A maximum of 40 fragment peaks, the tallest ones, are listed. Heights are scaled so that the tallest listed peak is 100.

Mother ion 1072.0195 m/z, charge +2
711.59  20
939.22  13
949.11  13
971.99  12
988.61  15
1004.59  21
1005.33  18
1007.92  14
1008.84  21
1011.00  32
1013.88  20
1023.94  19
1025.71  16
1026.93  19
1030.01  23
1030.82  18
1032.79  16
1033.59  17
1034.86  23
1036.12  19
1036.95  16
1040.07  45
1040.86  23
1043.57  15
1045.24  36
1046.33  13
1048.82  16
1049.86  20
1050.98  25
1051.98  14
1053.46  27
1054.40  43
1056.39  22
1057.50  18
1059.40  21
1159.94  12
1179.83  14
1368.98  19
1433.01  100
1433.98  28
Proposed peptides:
1. APGQLMLPQGTPM[+15.9949]ADYSPPR	60%
Peak labels: y9 (1049.86) | y13 (1433.01) | b7 (711.59) | y9-NH3 (1032.79) | y13 isotope (1433.98)

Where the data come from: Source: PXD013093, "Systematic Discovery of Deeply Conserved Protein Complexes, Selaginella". Source species: Selaginella moellendorffii. Recorded for this sample: run type: fraction series; material: green tissue; extract: native protein extract, size exclusion chromatography; fraction: SEC fraction 26. Proteolytic enzyme: trypsin. What were the spectra measured on? Orbitrap Fusion Lumos. Fragment tolerance: 0.5 m/z.